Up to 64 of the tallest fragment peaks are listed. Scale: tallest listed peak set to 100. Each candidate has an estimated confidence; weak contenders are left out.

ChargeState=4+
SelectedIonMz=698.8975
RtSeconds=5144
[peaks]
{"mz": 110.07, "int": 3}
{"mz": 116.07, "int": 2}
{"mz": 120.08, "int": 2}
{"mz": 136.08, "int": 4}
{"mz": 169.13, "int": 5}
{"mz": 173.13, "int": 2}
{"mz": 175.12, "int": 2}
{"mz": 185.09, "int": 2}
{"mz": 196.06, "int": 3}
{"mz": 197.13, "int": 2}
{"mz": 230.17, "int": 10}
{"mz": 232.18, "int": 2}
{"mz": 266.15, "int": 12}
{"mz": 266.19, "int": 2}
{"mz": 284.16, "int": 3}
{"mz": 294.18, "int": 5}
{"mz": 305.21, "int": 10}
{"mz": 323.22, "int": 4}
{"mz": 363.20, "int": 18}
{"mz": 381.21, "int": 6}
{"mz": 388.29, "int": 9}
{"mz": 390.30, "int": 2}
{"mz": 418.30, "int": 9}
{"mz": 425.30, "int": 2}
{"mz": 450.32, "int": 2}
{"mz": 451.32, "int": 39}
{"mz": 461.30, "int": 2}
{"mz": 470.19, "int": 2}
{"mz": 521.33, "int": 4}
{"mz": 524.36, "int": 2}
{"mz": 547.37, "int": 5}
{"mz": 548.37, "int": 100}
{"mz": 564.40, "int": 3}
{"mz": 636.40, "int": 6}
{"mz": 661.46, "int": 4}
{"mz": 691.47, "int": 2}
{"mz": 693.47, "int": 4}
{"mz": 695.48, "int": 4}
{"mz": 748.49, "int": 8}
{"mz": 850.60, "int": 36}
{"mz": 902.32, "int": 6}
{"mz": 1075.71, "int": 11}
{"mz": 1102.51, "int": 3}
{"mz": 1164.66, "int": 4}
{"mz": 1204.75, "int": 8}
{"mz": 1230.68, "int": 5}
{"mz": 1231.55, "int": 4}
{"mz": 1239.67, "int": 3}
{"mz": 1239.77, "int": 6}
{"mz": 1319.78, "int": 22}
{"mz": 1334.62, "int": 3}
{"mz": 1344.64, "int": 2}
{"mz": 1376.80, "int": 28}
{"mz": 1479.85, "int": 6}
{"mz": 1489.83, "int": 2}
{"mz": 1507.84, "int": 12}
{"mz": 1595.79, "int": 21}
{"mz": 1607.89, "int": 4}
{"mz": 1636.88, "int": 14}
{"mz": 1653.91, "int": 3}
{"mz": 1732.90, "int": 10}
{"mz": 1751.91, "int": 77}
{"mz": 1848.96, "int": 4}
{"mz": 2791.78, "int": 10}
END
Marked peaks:
169.13 → PV-CO internal
197.13 → PV internal
266.15 → PVS-H2O internal
284.16 → PVS internal
294.18 → PPV internal
305.21 → tag ion
381.21 → PPVS internal
390.30 → a1
418.30 → b1
451.32 → y1
470.19 → PQEN[+0.9840] internal
521.33 → y7 2+
548.37 → y2
661.46 → y3
748.49 → y4
850.60 → b2
1075.71 → b4
1204.75 → b5
1319.78 → b6
1376.80 → b7
1479.85 → a8
1489.83 → b8-H2O
1507.84 → b8
1636.88 → b9
1751.91 → b10
1848.96 → b11
Sequence: [+304.2071]-LK[+304.2071]PQEN[+0.9840]GMEDPPVSLPK[+304.2071]
Confidence: 99%
Mods: a TMTpro tag on the N-terminus, a TMTpro tag on K2, deamidation on N6 and a TMTpro tag on K17 | Formula: C106[13C]21H209N23[15N]6O37S | Calculated mass: 2791.5612 Da | Share of listed intensity explained: 70% | Bond coverage: 14 of 16 | Species: Mus musculus | Neutral mass: 2791.561 Da | Order not fixed by the main ion series: P3-Q4, P12-V13

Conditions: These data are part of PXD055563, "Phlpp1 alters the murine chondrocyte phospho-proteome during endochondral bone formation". Organism(s): Mus musculus. The sample: material: chondrocytes; extract: total protein (unenriched); fraction: 07. Protease: trypsin. The experiment used Orbitrap Fusion Lumos as its mass spectrometer.